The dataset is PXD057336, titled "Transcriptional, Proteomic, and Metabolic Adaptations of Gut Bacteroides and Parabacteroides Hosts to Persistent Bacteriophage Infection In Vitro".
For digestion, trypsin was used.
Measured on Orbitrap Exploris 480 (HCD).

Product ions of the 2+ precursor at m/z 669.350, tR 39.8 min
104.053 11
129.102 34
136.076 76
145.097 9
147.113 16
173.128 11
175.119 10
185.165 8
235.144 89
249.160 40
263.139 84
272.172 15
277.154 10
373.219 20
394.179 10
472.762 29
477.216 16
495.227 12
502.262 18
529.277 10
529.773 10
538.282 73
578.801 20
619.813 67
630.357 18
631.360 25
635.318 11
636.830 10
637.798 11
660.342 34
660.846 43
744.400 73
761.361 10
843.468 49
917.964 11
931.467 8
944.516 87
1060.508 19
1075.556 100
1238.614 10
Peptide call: VYMTVNKETPR
Confidence: almost certain, 99%
Chemical formula: C58H96N16O18S
Calculated mass: 1336.6809 Da
Share of listed intensity explained: 79%
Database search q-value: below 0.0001
Annotated peaks: 175.119 is y1 +R, 272.172 is y2 +P, 373.219 is y3 +T, 502.262 is y4 +E, 630.357 is y5 +K, 744.400 is y6 +N, 843.468 is y7 +V, 944.516 is y8 +T, 472.762 is y8^2+, 1075.556 is y9 +M, 538.282 is y9^2+, 1238.614 is y10 +Y, 619.813 is y10^2+, 263.139 is b2 +VY, 394.179 is b3 +M, 495.227 is b4 +T, 529.277 is y9-H2O^2+, 529.773 is y9-NH3^2+, 477.216 is b4-H2O, 235.144 is a2, 660.342 is p-H2O^2+, 104.053 is immonium M, 136.076 is immonium Y, 660.846 is p-H2O^2+ 13C